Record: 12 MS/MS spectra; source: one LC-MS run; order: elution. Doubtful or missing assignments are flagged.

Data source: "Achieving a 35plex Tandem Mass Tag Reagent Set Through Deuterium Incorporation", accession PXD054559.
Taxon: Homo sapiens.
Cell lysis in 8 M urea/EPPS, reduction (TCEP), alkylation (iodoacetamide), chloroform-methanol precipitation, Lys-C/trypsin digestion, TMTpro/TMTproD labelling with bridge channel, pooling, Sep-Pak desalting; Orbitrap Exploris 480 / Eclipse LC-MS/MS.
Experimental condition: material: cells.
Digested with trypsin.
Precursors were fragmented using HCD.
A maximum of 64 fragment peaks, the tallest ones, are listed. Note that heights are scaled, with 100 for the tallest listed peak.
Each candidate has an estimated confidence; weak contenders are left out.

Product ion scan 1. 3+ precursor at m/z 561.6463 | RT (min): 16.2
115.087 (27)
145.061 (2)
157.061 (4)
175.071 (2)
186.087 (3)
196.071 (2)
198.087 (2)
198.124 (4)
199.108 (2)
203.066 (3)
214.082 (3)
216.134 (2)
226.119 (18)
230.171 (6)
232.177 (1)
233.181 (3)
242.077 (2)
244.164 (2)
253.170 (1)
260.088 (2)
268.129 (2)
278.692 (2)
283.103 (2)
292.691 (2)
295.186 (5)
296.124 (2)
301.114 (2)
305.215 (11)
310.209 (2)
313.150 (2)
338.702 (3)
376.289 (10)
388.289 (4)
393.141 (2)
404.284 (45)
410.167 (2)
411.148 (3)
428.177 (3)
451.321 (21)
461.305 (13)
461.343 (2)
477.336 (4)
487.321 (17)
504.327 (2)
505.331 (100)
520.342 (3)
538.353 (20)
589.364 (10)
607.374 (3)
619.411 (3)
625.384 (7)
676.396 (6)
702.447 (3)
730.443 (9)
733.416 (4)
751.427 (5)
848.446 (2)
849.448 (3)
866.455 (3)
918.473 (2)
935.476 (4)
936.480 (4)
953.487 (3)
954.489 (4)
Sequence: not identified

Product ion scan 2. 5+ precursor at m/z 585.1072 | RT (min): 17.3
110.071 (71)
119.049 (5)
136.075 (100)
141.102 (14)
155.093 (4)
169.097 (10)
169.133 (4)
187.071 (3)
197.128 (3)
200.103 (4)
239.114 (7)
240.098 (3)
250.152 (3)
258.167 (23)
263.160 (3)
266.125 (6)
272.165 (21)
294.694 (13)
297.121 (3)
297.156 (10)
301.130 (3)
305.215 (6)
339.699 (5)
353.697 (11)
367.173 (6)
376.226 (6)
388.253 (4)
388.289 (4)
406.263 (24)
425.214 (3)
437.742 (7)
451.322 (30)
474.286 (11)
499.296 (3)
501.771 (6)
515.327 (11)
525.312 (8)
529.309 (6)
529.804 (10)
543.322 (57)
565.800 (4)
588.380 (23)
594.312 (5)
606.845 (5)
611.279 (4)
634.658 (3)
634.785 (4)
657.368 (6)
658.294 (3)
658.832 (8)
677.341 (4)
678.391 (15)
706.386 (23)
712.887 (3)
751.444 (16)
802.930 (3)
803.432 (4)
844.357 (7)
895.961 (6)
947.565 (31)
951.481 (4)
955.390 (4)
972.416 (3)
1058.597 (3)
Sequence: [+304.2071]-THYPAQQGEYQTHQPVYHK[+304.2071] selected as M+1
Match confidence: very high
Monoisotopic mass: 2919.4913 Da; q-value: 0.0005; Residues the ladder does not order: Y10-Q11, H13-Q14, P15-V16
Identified fragments: 110.071 -> imm H; 136.075 -> imm Y; 141.102 -> int(PA-CO); 169.097 -> int(PA); 169.133 -> int(PV-CO); 187.071 -> int(GE); 197.128 -> int(PV); 200.103 -> int(AQ); 239.114 -> int(TH); 263.160 -> b2-H2O(2+); 266.125 -> int(HQ); 272.165 -> b2(2+); 294.694 -> y2(2+); 297.156 -> int(PAQ); 301.130 -> int(HY); 305.215 -> cleaved tag; 353.697 -> b3(2+); 367.173 -> int(QTH); 376.226 -> y3(2+); 406.263 -> b1; 425.214 -> int(PAQQ); 437.742 -> b5(2+); 451.322 -> y1; 474.286 -> y5(2+); 501.771 -> b6(2+); 515.327 -> a2; 525.312 -> b2-H2O; 529.804 -> y6-NH3(2+); 543.322 -> b2; 565.800 -> b7(2+); 588.380 -> y2; 594.312 -> b8(2+); 606.845 -> y7(2+); 611.279 -> int(PAQQGE); 657.368 -> y8(2+); 658.832 -> b9(2+); 678.391 -> a3; 706.386 -> b3; 712.887 -> y9-NH3(2+); 751.444 -> y3; 802.930 -> y10(2+); 803.432 -> b4; 895.961 -> y12(2+); 947.565 -> y5; 951.481 -> y13-NH3(2+); 1058.597 -> y6-NH3

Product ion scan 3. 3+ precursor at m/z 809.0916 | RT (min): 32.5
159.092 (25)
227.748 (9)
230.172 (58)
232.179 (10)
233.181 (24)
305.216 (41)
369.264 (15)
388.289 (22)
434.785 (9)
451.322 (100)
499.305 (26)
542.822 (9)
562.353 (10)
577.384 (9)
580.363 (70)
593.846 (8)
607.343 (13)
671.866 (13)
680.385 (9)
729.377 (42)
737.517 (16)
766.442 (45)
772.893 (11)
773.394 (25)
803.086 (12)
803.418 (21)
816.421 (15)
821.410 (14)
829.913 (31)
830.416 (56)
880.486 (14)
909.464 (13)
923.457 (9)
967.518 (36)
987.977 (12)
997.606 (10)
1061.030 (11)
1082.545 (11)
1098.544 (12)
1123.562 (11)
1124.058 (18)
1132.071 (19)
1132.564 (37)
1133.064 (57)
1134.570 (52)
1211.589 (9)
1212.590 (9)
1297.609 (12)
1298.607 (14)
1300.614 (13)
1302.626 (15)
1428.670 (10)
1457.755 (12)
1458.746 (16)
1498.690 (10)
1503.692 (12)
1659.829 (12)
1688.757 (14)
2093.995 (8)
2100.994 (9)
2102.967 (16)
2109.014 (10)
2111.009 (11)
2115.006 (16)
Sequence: [+304.2071]-K[+304.2071]MESEEDSNWEK[+304.2071] selected as M+1
Match confidence: very high
Monoisotopic mass: 2423.2460 Da; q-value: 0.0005; Residues the ladder does not order: none
Identified fragments: 159.092 -> imm W; 305.216 -> cleaved tag; 369.264 -> b1(2+); 434.785 -> b2(2+); 451.322 -> y1; 499.305 -> b3(2+); 542.822 -> b4(2+); 562.353 -> y2-H2O; 580.363 -> y2; 607.343 -> b5(2+); 671.866 -> b6(2+); 729.377 -> b7(2+); 737.517 -> b1; 766.442 -> y3; 772.893 -> b8(2+); 773.394 -> b8(2+)+i; 803.086 -> precursor-NH3(3+); 803.418 -> precursor-NH3(3+)+i; 821.410 -> b9-NH3(2+); 829.913 -> b9(2+); 830.416 -> b9(2+)+i; 880.486 -> y4; 967.518 -> y5; 997.606 -> b3; 1082.545 -> y6; 1211.589 -> y7; 1212.590 -> y7+i; 1457.755 -> b7

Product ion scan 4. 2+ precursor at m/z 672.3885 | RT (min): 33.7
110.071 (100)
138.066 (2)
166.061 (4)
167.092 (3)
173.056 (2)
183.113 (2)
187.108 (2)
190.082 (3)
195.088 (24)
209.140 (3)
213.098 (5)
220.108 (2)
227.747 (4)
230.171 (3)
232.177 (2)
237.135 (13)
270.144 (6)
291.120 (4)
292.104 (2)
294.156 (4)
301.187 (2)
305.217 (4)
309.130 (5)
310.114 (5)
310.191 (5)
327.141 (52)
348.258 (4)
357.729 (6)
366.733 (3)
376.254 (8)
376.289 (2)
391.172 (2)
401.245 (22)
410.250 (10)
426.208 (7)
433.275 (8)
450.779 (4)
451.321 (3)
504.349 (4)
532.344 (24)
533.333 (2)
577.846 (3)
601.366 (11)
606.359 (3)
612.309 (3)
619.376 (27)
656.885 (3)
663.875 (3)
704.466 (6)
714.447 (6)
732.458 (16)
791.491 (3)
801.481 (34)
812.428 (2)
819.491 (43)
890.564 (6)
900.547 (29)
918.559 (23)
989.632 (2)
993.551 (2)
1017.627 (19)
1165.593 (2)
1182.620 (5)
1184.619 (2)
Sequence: [+304.2071]-AGVSISVVHGN
Match confidence: very high
Monoisotopic mass: 1342.7530 Da; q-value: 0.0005; Residues the ladder does not order: none
Identified fragments: 110.071 -> imm H; 167.092 -> int(HG-CO); 173.056 -> y2-NH3; 187.108 -> int(VS); 190.082 -> y2; 195.088 -> int(HG); 209.140 -> int(VH-CO); 237.135 -> int(VH); 294.156 -> int(VHG); 305.217 -> cleaved tag; 309.130 -> y3-H2O; 310.114 -> y3-NH3; 327.141 -> y3; 348.258 -> a1; 376.254 -> b1; 426.208 -> y4; 433.275 -> b2; 504.349 -> a3; 532.344 -> b3; 577.846 -> b9(2+); 601.366 -> b4-H2O; 606.359 -> b10(2+); 612.309 -> y6; 619.376 -> b4; 663.875 -> precursor-NH3(2+); 704.466 -> a5; 714.447 -> b5-H2O; 732.458 -> b5; 791.491 -> a6; 801.481 -> b6-H2O; 812.428 -> y8; 819.491 -> b6; 890.564 -> a7; 900.547 -> b7-H2O; 918.559 -> b7; 989.632 -> a8; 1017.627 -> b8

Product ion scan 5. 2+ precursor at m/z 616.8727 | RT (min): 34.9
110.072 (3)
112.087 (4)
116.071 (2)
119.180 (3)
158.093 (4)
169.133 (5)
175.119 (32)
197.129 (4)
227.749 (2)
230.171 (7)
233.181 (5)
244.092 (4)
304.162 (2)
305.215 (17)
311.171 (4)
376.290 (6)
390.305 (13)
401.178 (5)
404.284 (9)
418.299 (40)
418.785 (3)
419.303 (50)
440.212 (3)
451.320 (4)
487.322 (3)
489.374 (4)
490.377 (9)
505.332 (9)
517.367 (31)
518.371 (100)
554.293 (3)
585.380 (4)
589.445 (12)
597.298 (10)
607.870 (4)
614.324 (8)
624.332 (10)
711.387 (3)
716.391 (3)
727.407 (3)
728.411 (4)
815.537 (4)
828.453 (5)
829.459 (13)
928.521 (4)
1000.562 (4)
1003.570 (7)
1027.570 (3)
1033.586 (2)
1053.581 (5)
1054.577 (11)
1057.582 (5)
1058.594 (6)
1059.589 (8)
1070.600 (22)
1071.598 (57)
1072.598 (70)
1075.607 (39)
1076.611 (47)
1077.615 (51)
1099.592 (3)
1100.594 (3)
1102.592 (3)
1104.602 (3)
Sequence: [+304.2071]-VTLPVNER selected as M+1
Match confidence: moderate
Identified fragments: 112.087 -> imm R-NH3; 158.093 -> y1-NH3; 175.119 -> y1; 304.162 -> y2; 305.215 -> cleaved tag; 376.290 -> a1; 401.178 -> y3-NH3; 404.284 -> b1; 487.322 -> b2-H2O; 505.332 -> b2; 597.298 -> y5-NH3; 614.324 -> y5; 727.407 -> y6; 728.411 -> y6+i; 828.453 -> y7; 829.459 -> y7+i

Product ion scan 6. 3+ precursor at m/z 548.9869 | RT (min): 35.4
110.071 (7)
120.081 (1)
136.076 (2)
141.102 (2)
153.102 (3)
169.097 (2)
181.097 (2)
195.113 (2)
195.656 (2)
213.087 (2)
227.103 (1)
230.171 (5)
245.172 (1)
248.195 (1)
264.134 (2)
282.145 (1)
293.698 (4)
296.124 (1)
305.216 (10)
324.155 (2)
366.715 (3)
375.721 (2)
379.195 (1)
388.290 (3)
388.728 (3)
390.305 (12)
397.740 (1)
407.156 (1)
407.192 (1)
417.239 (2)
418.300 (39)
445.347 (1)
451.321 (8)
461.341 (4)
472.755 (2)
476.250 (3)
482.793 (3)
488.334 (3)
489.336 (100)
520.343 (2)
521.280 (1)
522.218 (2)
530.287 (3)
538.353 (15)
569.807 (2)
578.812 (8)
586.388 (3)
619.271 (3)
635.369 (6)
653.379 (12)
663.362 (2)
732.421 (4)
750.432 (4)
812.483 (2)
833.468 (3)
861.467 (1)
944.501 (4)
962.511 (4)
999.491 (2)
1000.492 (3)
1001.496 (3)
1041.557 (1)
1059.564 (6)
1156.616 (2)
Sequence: [+304.2071]-IAPPET[-18.0106]PDSK[+304.2071]
Match confidence: high
Monoisotopic mass: 1643.9380 Da; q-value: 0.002; Residues the ladder does not order: none
Identified fragments: 141.102 -> int(AP-CO); 153.102 -> int(T[-18.0106]P-CO); 169.097 -> int(AP); 181.097 -> int(T[-18.0106]P); 195.113 -> int(PP); 213.087 -> int(ET[-18.0106]); 227.103 -> int(PE); 296.124 -> int(T[-18.0106]PD); 305.216 -> cleaved tag; 324.155 -> int(PPE); 366.715 -> y4-H2O(2+); 375.721 -> y4(2+); 390.305 -> a1; 407.192 -> int(PPET[-18.0106]); 417.239 -> y5(2+); 418.300 -> b1; 451.321 -> y1; 461.341 -> a2; 472.755 -> y6-H2O(2+); 489.336 -> b2; 520.343 -> y2-H2O; 521.280 -> y7-H2O(2+); 522.218 -> int(PET[-18.0106]PD); 530.287 -> y7(2+); 538.353 -> y2; 569.807 -> y8-H2O(2+); 578.812 -> y8(2+); 586.388 -> b3; 619.271 -> int(PPET[-18.0106]PD); 635.369 -> y3-H2O; 653.379 -> y3; 732.421 -> y4-H2O; 750.432 -> y4; 812.483 -> b5; 833.468 -> y5; 944.501 -> y6-H2O; 962.511 -> y6; 1041.557 -> y7-H2O; 1059.564 -> y7; 1156.616 -> y8

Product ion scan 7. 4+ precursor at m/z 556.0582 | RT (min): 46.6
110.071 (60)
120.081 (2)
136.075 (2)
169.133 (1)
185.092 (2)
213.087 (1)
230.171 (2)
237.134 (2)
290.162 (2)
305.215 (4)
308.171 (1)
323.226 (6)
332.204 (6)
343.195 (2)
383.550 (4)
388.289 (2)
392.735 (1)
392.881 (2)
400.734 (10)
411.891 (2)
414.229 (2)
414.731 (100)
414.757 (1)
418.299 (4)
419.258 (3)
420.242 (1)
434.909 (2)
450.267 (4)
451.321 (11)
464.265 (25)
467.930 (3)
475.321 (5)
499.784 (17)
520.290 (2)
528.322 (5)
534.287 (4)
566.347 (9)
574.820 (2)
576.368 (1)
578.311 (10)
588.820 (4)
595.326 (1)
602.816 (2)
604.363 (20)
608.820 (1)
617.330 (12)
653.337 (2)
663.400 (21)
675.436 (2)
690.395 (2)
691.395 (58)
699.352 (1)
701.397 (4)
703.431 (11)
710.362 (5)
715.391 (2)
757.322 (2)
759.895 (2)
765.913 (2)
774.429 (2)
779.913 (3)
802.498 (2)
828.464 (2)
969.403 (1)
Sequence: not identified

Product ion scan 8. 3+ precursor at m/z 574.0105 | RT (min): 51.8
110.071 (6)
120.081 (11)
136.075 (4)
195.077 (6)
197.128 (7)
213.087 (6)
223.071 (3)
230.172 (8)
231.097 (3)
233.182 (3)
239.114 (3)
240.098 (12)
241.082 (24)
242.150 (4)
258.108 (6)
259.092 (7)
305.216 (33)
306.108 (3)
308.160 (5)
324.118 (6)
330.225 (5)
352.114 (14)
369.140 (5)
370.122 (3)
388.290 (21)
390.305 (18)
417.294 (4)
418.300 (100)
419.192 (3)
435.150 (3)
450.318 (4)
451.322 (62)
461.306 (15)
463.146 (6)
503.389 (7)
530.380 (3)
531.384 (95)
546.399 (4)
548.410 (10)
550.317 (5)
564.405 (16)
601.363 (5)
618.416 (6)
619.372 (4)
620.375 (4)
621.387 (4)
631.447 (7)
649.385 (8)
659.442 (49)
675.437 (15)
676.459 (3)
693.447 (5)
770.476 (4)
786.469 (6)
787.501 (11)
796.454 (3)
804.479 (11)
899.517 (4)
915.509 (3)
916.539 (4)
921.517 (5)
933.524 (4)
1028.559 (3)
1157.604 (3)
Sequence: [+304.2071]-LLQQEE[-18.0106]EIK[+304.2071]
Match confidence: moderate
Alternative assignments: [+304.2071]-LLQQEEE[-18.0106]IK[+304.2071], very low
Identified fragments (top candidate): 213.087 -> int(EE[-18.0106]-CO); 223.071 -> int(EE[-18.0106]-H2O); 240.098 -> int(QE-H2O); 241.082 -> int(EE[-18.0106]); 242.150 -> int(LQ); 258.108 -> int(QE); 305.216 -> cleaved tag; 352.114 -> int(EE[-18.0106]E-H2O); 369.140 -> int(QEE[-18.0106]); 370.122 -> int(EE[-18.0106]E); 390.305 -> a1; 418.300 -> b1; 451.322 -> y1; 503.389 -> a2; 531.384 -> b2; 546.399 -> y2-H2O; 564.405 -> y2; 631.447 -> a3; 659.442 -> b3; 675.437 -> y3-H2O; 693.447 -> y3; 770.476 -> b4-NH3; 786.469 -> y4-H2O; 787.501 -> b4; 804.479 -> y4; 899.517 -> b5-NH3; 915.509 -> y5-H2O; 916.539 -> b5; 933.524 -> y5

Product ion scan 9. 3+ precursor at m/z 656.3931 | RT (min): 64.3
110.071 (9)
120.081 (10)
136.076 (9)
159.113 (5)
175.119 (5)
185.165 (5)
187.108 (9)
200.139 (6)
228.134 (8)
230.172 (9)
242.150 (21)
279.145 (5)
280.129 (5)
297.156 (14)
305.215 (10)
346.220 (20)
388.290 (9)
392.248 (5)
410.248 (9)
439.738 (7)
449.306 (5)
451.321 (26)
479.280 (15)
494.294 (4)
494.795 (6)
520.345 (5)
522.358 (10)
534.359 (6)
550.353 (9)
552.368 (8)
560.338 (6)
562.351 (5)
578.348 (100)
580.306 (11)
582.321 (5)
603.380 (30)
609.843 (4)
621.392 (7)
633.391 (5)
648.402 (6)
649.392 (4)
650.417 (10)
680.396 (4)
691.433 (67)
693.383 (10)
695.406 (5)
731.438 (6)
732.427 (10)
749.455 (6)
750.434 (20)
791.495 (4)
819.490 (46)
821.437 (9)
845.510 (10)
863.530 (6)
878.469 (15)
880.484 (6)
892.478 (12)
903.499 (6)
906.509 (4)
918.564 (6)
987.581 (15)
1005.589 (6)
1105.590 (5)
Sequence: [+304.2071]-SSVLQVSVLQ[-17.0265]STK[+304.2071]
Match confidence: moderate
Identified fragments: 159.113 -> int(SV-CO); 187.108 -> int(SV); 200.139 -> int(QV-CO); 228.134 -> int(QV); 242.150 -> int(LQ); 305.215 -> cleaved tag; 392.248 -> b1; 451.321 -> y1; 479.280 -> b2; 534.359 -> y2-H2O; 550.353 -> a3; 552.368 -> y2; 560.338 -> b3-H2O; 578.348 -> b3; 621.392 -> y3-H2O; 691.433 -> b4; 732.427 -> y4-H2O; 750.434 -> y4; 791.495 -> a5; 819.490 -> b5; 845.510 -> y5-H2O; 918.564 -> b6; 987.581 -> b7-H2O; 1005.589 -> b7

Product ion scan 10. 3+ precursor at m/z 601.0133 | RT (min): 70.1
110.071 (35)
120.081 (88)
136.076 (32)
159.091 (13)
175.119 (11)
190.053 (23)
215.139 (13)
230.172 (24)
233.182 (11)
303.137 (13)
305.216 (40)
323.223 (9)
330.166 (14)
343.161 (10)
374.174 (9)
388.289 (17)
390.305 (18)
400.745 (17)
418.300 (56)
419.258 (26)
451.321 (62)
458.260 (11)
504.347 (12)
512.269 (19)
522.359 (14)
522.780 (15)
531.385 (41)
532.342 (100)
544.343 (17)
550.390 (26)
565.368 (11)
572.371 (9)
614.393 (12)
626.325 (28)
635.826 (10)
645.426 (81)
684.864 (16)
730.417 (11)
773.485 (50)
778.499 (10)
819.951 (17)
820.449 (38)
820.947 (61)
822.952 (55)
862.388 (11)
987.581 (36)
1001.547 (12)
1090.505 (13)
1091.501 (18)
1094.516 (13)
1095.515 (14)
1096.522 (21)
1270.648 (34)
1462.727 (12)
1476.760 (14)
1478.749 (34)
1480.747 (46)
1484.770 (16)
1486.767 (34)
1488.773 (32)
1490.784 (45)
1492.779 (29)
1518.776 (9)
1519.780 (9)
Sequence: [+304.2071]-LLPEEDLDVK[+304.2071] with a sodium ion in place of a proton (+21.982 Da); the site is not settled
Match confidence: high
Identified fragments: 305.216 -> cleaved tag; 390.305 -> a1; 418.300 -> b1; 451.321 -> y1; 458.260 -> y5(2+); 522.780 -> y6(2+); 531.385 -> b2; 550.390 -> y2; 635.826 -> y8(2+); 778.499 -> y4; 1270.648 -> y8

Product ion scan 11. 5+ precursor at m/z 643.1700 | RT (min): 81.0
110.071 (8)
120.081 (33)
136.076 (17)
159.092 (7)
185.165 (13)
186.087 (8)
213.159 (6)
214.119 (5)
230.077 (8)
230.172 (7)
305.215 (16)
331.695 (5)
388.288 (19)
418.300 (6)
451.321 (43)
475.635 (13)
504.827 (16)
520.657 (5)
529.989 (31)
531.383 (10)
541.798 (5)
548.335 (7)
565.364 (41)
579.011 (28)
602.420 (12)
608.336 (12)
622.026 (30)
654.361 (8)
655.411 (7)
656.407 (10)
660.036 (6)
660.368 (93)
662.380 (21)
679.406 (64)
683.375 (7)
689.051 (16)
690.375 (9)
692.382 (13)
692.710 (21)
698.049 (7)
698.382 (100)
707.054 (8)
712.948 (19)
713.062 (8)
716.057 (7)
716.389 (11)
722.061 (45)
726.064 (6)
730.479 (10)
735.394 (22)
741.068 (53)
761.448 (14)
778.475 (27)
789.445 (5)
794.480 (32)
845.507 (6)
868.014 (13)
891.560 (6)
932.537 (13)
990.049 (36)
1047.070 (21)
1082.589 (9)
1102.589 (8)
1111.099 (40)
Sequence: [+304.2071]-RK[+304.2071]DGVFLYFEDNAGVIVNNK[+304.2071] selected as M+1
Match confidence: very high
Monoisotopic mass: 3209.8019 Da; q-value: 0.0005; Residues the ladder does not order: R1-D3, G4-F6
Identified fragments: 120.081 -> imm F; 136.076 -> imm Y; 185.165 -> int(VI-CO); 186.087 -> int(NA); 213.159 -> int(VI); 214.119 -> int(VN); 230.077 -> int(DN); 305.215 -> cleaved tag; 331.695 -> y3-NH3(2+); 451.321 -> y1; 475.635 -> b7(3+); 504.827 -> b3(2+); 529.989 -> b8(3+); 548.335 -> y2-NH3; 565.364 -> y2; 579.011 -> b9(3+); 622.026 -> b10(3+); 656.407 -> b6(2+); 660.368 -> b11(3+); 662.380 -> y3-NH3; 679.406 -> y3; 698.382 -> b12(3+); 712.948 -> b7(2+); 722.061 -> b13(3+); 741.068 -> b14(3+); 761.448 -> y4-NH3; 778.475 -> y4; 794.480 -> b8(2+); 868.014 -> b9(2+); 891.560 -> y5; 932.537 -> b10(2+); 990.049 -> b11(2+); 1047.070 -> b12(2+); 1082.589 -> b13(2+); 1102.589 -> b14-NH3(2+); 1111.099 -> b14(2+)

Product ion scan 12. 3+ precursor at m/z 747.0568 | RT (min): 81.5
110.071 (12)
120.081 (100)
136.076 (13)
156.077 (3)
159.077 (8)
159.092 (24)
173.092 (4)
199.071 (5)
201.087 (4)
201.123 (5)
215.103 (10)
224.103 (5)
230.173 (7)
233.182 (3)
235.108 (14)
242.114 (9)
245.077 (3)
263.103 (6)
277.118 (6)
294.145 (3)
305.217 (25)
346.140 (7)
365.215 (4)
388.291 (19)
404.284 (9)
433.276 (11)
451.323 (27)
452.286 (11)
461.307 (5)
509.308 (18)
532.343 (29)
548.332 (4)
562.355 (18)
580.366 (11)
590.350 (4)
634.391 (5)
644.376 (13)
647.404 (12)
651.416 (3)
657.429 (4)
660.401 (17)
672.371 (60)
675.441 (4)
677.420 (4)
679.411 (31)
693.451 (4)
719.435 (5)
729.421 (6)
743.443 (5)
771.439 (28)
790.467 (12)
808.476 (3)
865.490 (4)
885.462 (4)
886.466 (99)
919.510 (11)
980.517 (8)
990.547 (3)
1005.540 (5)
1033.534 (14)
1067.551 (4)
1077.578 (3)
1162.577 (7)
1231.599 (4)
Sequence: no peptide assigned